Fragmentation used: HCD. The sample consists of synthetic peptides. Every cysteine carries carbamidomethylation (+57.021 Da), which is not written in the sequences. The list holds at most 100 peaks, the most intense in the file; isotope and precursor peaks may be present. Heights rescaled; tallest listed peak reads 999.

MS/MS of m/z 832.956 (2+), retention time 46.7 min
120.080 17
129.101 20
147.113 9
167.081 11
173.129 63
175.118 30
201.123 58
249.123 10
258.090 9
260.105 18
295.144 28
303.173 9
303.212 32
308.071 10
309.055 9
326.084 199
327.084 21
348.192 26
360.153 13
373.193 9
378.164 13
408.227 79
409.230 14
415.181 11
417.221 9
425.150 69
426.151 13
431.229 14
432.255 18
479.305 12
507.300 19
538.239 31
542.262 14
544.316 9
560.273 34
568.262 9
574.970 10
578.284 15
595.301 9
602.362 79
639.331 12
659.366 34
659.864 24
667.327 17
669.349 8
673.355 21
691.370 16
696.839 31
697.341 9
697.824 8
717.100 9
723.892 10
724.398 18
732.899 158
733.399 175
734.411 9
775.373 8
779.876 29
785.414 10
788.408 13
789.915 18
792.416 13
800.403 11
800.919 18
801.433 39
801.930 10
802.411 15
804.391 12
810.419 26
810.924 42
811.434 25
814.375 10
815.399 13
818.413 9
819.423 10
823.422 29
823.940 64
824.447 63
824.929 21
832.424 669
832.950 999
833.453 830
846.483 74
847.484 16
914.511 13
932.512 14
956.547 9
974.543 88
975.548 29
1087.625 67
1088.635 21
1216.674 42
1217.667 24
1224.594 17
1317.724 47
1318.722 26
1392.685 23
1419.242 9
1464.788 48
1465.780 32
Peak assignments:
175.118  y1 +R
303.212  y2 +K
432.255  y3 +E
602.362  y5 +GL
733.399  y6 +M
846.483  y7 +L
974.543  y8 +Q
1087.625  y9 +L
544.316  y9^2
1216.674  y10 +E
1317.724  y11 +T
659.366  y11^2
1464.788  y12 +F
732.899  y12^2
201.123  b2 +TV
348.192  b3 +F
578.284  b5 +TE
691.370  b6 +L
819.423  b7 +Q
932.512  b8 +L
956.547  y8-H2O
723.892  y12-H2O^2
724.398  y12-NH3^2
431.229  b4-H2O
560.273  b5-H2O
673.355  b6-H2O
802.411  b7-NH3
914.511  b8-H2O
173.129  a2
823.940  prec-H2O^2
832.950  prec^2
249.123  internal-FT
360.153  internal-FTE-H2O
373.193  internal-QLM
378.164  internal-FTE
120.080  F immonium
659.864  y11^2 M+1
824.447  prec-H2O^2 M+1
833.453  prec^2 M+1
847.484  y7 M+1
975.548  y8 M+1
1088.635  y9 M+1
1318.722  y11 M+1
1465.780  y12 M+1
Peptide call: TVFTELQLMGLEKR (99%)
Molecular formula: C74H125N19O22S
Monoisotopic mass: 1663.8967 Da
Share of listed intensity explained: 65%
Observed mass: 1663.897 Da
Stretches of unproven order: T1-V2, G10-L11